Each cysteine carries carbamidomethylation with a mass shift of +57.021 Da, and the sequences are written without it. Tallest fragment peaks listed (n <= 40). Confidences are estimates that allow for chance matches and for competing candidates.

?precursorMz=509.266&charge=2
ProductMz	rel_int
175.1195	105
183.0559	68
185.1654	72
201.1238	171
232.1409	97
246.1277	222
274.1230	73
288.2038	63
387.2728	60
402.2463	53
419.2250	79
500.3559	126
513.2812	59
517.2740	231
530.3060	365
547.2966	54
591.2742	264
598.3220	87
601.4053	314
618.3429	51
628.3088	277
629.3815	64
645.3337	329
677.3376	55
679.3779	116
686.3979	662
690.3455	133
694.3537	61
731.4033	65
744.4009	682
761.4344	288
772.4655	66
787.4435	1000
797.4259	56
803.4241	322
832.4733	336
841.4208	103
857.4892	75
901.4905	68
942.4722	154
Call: CLVQGLDGR (0.90)
Modifications: only the fixed ones
Calculated monoisotopic mass: 1016.5073 Da
Intensity explained: 28%
Bonds covered: 6 of 8
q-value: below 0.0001
Source protein: DnaJ domain-containing protein (BN1205_073760, B9PKL4)
Residues: 379-387
Species: Toxoplasma gondii
Stretches of unproven order: G5-D7
Marked peaks: 175.1195: y1 | 232.1409: y2 | 246.1277: a2 | 274.1230: b2 | 517.2740: y5 | 628.3088: y6-NH3 | 645.3337: y6 | 744.4009: y7 | 857.4892: y8

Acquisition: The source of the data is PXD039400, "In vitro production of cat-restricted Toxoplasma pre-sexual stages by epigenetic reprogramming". Species listed for the study: Homo sapiens and Toxoplasma gondii RH. The sample: strain: RH AP2XII-1 mAID / AP2XI-2 mAID; material: infected human foreskin fibroblast cells; genotype: AP2XII-1 and AP2XI-2 conditional double knockdown (auxin-inducible degron); treatment: indole-3-acetic acid (AP2 depletion); time: 48 h; medium: DMEM with 10% fetal bovine serum. Protease for the digest: trypsin. Acquisition was done on Q Exactive HF.